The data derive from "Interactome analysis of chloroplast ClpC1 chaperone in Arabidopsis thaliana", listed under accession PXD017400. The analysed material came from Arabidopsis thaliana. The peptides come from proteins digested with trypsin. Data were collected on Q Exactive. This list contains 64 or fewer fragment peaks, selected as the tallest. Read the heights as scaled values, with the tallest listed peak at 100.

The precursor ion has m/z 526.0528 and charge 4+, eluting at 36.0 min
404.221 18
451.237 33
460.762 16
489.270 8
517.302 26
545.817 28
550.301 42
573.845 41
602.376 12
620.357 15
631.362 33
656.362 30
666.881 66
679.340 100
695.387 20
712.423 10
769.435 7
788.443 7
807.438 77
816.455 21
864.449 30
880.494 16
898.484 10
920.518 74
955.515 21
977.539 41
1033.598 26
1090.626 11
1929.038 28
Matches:
- LEVKE[Carbamidomethyl]IADILLKEVFER - 0.60
- LEVK[Carbamidomethyl]EIADILLKEVFER - 0.20
The peaks do not settle the modification site.
Precursor neutral mass: 2100.182 Da
Assigned peaks (best match): y_6++ (404.221), y_3 (451.237), y_7++ (460.762), y_8++ (517.302), y_4 (550.301), y_9++ (573.845), y_15+++ (620.357), y_10++ (631.362), b_5 (656.362), y_11++ (666.881), y_5 (679.340), b_6 (769.435), y_6 (807.438), y_13++ (816.455), y_14++ (880.494), y_7 (920.518), b_8 (955.515), y_8 (1033.598)